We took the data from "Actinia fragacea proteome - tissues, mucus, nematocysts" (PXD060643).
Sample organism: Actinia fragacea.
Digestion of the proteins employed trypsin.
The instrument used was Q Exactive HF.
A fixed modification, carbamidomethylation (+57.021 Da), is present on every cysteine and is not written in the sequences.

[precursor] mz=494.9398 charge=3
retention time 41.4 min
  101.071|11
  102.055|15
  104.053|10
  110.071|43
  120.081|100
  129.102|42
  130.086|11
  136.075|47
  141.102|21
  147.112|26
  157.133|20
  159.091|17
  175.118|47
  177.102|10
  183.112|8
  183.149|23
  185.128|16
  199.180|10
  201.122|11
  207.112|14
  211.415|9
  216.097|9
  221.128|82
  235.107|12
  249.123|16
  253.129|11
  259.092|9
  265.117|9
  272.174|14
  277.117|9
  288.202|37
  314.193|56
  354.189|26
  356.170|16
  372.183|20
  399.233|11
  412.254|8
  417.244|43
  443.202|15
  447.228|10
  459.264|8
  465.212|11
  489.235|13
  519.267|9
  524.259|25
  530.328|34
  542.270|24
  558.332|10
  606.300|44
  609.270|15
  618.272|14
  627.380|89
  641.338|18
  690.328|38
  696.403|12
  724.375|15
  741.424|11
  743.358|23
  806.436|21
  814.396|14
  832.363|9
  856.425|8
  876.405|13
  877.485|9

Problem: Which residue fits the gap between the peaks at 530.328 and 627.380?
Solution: The separation is 97.052, consistent with proline (P) at residue mass 97.053.

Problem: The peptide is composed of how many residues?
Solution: Its length is 13 residues.

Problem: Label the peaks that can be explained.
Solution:
175.118 y1 +R
288.202 y2 +I
417.244 y3 +E
530.328 y4 +I
627.380 y5 +P
314.193 y5 2+
741.424 y6 +N
356.170 b3 +FAH
443.202 b4 +S
542.270 b5 +V
641.338 b6 +V
856.425 b8 +TN
399.233 y3-H2O
524.259 b5-H2O
724.375 b7-H2O
183.112 int VT-H2O
201.122 int VT
216.097 int TN
102.055 imm E
110.071 imm H
120.081 imm F

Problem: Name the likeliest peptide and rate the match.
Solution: {"FAHSVVTNPIEIR": 0.99}

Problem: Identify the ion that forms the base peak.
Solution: m/z 120.081 = imm F; the immonium ion of phenylalanine.